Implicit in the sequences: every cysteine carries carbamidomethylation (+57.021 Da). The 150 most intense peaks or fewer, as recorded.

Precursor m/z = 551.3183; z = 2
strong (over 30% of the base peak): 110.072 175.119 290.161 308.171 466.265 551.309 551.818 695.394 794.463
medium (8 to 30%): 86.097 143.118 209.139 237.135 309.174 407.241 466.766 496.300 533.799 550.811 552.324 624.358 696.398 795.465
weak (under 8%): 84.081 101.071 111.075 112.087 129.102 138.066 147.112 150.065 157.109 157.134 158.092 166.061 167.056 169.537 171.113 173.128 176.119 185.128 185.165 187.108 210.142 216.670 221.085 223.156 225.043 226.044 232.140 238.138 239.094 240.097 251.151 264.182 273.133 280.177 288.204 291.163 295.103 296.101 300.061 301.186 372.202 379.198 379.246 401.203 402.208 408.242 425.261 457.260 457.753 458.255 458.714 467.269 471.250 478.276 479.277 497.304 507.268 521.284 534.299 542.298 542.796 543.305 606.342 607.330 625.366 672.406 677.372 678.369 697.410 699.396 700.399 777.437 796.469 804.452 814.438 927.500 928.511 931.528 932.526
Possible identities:
  GLHVAQAHLR (confident, 99%)
Mods: none
Elemental formula: C48H80N18O12
Calculated mass: 1100.6203 Da
Mass error: +1.6 ppm
Backbone bonds with an ion: 8 of 9
Protein's organism: Frankia alni
Measured neutral mass: 1100.622 Da
Annotated peaks: 175.119 (y1) | 288.204 (y2) | 425.261 (y3) | 496.300 (y4) | 624.358 (y5) | 695.394 (y6) | 794.463 (y7) | 931.528 (y8) | 466.265 (y8^2+) | 171.113 (b2) | 308.171 (b3) | 407.241 (b4) | 478.276 (b5) | 606.342 (b6) | 677.372 (b7) | 814.438 (b8) | 157.109 (y1-18) | 158.092 (y1-17) | 607.330 (y5-17) | 678.369 (y6-17) | 777.437 (y7-17) | 457.753 (y8-17^2+) | 290.161 (b3-18) | 143.118 (a2) | 280.177 (a3) | 379.246 (a4) | 209.139 (int HV-28) | 223.156 (int LH-28) | 237.135 (int HV) | 251.151 (int LH) | 86.097 (imm L/I) | 101.071 (imm Q) | 110.072 (imm H) | 112.087 (imm R-17) | 111.075 (imm H M+1) | 210.142 (int HV-28 M+1) | 238.138 (int HV M+1) | 291.163 (b3-18 M+1) | 309.174 (b3 M+1) | 408.242 (b4 M+1) | 458.255 (y8-17^2+ M+1) | 466.766 (y8^2+ M+1) | 467.269 (y8^2+ M+2) | 497.304 (y4 M+1) | 625.366 (y5 M+1) | 696.398 (y6 M+1) | 795.465 (y7 M+1) | 796.469 (y7 M+2) | 932.526 (y8 M+1)

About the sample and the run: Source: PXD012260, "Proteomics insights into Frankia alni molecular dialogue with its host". Organism of origin: Frankia alni ACN14a. Conditions of this sample: strain: ACN14a. Cleaved with trypsin. For these measurements the instrument was Q Exactive.